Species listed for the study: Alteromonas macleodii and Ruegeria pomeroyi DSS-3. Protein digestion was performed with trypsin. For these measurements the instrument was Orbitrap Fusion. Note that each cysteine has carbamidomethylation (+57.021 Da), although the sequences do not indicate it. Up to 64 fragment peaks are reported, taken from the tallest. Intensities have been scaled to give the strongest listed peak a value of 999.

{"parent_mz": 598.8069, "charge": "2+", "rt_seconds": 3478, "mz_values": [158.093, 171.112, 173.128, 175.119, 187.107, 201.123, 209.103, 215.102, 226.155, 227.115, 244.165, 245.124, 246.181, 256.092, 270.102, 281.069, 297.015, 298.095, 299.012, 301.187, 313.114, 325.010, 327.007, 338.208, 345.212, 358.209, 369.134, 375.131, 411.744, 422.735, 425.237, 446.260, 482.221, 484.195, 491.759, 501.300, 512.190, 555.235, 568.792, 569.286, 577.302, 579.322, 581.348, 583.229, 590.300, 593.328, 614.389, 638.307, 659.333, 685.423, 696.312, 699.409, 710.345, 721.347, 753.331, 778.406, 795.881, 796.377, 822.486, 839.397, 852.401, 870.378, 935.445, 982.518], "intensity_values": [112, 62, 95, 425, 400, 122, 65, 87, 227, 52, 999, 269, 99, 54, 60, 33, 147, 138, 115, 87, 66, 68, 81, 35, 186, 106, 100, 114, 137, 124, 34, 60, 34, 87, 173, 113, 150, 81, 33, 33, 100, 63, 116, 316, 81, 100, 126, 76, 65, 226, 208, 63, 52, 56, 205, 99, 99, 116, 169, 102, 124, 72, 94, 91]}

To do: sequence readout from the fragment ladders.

Precursor (2+) at m/z 598.8069: neutral mass 1195.599 Da.

y ladder (C-terminus first), start = water + proton (19.018):
y2 244.165: +225.147 = maybe K + P; order not shown
y3 345.212: +101.047 = T
y ion 501.300: +156.088 = maybe R, or G + V; order not shown
y ion 614.389: +113.089 = L/I
y ion 685.423: +71.034 = A
y ion 822.486: +137.063 = H
y ion 982.518: +160.032 = C(+57.02)
Remaining mass between the last y ion and MH+: 214.09 = maybe D + V; order not shown

b-ion series, N-terminus onward, starting at 1.007 (a proton):
b2 215.102: +214.095 = maybe D + V; order not shown
b3 375.131: +160.029 = C(+57.02)
b4 512.190: +137.059 = H
b5 583.229: +71.039 = A
b6 696.312: +113.083 = L/I
b7 753.331: +57.019 = G
b8 852.401: +99.070 = V
Delta mass, final b ion to full peptide (MH+ minus water): 326.19 = a stretch of undetermined residues

Sequence with mass gaps: {214.095}CHALGVT{225.147}. L = Leu or Ile.

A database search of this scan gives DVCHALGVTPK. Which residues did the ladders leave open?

214.095: DV, 214.095 by calculation
225.147: PK, 225.148 by calculation
The peptide's calculated mass is 1195.602 Da.

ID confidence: 99%
Annotation: 171.112 (internal LG), 173.128 (internal VT-CO), 187.107 (a2), 201.123 (internal VT), 209.103 (internal HA), 215.102 (b2), 226.155 (y2-H2O), 244.165 (y2), 270.102 (internal CH-CO), 298.095 (internal CH), 345.212 (y3), 369.134 (internal CHA), 375.131 (b3), 411.744 (y8 2+), 484.195 (a4), 491.759 (y9 2+), 501.300 (y5), 512.190 (b4), 555.235 (a5), 583.229 (b5), 590.300 (precursor-NH3 2+), 614.389 (y6), 685.423 (y7), 696.312 (b6), 753.331 (b7), 822.486 (y8), 852.401 (b8), 935.445 (b9-H2O), 982.518 (y9)